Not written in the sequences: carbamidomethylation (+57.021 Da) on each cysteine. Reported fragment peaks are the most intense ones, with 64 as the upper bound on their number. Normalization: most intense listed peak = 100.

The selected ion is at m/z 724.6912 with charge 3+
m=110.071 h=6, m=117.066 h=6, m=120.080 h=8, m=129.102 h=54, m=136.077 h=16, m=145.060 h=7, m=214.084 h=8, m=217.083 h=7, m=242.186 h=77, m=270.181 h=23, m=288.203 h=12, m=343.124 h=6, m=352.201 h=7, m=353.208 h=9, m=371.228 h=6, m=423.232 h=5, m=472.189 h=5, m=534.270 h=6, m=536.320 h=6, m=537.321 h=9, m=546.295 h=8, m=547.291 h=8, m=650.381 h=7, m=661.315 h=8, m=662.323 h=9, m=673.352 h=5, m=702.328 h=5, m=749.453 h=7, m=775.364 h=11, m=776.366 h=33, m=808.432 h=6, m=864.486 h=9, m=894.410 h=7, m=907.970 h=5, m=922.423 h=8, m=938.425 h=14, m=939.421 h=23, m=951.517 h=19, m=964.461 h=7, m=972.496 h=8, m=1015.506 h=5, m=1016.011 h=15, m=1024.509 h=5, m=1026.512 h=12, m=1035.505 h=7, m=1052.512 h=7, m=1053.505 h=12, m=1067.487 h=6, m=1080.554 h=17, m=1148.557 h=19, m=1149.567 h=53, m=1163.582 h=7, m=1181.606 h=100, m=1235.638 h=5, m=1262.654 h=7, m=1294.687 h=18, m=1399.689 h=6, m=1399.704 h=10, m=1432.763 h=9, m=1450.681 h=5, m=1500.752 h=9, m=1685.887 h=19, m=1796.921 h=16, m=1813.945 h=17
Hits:
  GSSEQALTHLPLYNDEELR, 90%
Formula: C93H146N26O34; Calculated monoisotopic mass: 2171.0495 Da; Precursor error: +1.1 ppm; Share of listed intensity explained: 15%; Bonds covered: 7 of 18; Organism: Ornithodoros moubata; Measured neutral mass: 2171.052 Da; Order not fixed by the main ion series: G1-S2, S3-L10, P11-L12, L18-R19
Peak annotations: y2 +LR (288.203); y4 +EE (546.295); y5 +D (661.315); y6 +N (775.364); y7 +Y (938.425); y9 +PL (1148.557); b2 +GS (145.060); b10 (1024.509); b3-H2O (214.084); b4-H2O (343.124); b9-NH3 (894.410); a2 (117.066); imm H (110.071); imm Y (136.077)

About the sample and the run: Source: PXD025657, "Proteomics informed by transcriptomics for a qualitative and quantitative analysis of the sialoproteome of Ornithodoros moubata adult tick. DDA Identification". The sample derives from Ornithodoros moubata. Saliva of adult Ornithodoros moubata ticks was analysed separately for females and males to characterise the salivary proteome. Three biological replicate saliva pools per sex were run by label-free DDA LC-MS/MS. Conditions of this sample: material: saliva; time: adult. Proteins were proteolysed with trypsin. Tandem mass spectra were obtained on TripleTOF 6600.